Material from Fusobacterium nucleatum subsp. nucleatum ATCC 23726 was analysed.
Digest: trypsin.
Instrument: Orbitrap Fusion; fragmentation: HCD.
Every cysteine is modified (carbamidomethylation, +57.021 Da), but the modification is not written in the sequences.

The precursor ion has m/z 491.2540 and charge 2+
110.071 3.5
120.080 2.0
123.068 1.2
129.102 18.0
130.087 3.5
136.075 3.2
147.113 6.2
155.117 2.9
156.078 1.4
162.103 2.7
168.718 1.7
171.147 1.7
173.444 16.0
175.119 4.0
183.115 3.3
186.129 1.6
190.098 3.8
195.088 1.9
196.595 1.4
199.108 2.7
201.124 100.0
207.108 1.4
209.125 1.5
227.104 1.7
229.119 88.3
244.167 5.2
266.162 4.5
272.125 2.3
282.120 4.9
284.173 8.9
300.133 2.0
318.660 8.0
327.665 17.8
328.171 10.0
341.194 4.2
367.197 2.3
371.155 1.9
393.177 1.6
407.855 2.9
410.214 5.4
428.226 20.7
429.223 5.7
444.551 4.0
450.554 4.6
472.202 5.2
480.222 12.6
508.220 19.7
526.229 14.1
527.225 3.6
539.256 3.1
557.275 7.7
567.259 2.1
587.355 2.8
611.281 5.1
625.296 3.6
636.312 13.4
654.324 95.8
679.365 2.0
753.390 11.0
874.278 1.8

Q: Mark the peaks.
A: Imm-H (110.071); y1-H2O (129.102); y1-NH3 (130.087); y1 (147.113); int GH (195.088); int PE-CO (199.108); a2 (201.124); int PE (227.104); b2 (229.119); y2-H2O (266.162); int SGH (282.120); y2 (284.173); y6-H2O++ (318.660); y6++ (327.665); y3 (341.194); int PESG (371.155); y4-H2O (410.214); y4 (428.226); int PESGH (508.220); y5-H2O (539.256); y5 (557.275); y6-H2O (636.312); y6 (654.324); y7 (753.390)

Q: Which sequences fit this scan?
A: DLVPESGHK, probability 0.99

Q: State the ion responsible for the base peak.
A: The ion a2 gives the peak at m/z 201.124; it corresponds to the first 2 residues (DL), charge 1+, minus CO.

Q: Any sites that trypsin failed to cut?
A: Missed cleavages: none.